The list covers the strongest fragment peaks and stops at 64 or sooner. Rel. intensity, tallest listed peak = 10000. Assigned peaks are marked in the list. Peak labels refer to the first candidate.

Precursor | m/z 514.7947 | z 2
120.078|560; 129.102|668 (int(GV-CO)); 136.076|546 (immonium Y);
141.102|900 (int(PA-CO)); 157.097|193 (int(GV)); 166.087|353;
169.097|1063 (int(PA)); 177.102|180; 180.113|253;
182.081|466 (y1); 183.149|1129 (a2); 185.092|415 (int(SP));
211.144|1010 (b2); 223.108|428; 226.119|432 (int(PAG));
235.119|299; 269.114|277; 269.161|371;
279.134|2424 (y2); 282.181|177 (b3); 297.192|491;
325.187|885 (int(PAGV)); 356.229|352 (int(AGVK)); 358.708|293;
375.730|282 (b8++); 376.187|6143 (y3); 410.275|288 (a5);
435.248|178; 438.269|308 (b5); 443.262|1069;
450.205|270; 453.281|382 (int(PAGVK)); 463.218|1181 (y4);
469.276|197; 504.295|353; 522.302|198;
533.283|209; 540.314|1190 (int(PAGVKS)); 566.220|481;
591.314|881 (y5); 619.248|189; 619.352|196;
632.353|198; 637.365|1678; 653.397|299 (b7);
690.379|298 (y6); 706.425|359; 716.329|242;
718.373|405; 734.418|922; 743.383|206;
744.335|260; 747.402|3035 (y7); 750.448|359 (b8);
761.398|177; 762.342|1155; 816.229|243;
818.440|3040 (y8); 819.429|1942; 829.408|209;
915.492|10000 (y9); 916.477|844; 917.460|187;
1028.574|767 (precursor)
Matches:
  LPAGVKSPPY	99%
Cleavages seen: 9 of 9
Protein match: Lanosterol 14-alpha demethylase (CYP51A1, Q16850)
Position in protein: 60-69
Measured neutral mass: 1027.575 Da

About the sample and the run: Organism of origin: Homo sapiens. Sample conditions: strain: C1R.B*35:01; material: B-lymphoblastoid cells; genotype: transfected with HLA-B*35:01; treatment: uninfected; extract: HLA class I peptides immunopurified with W6/32 antibody; fraction: pool 4. Data were acquired on peptides that had not been treated with a protease. Instrument of acquisition: Q Exactive.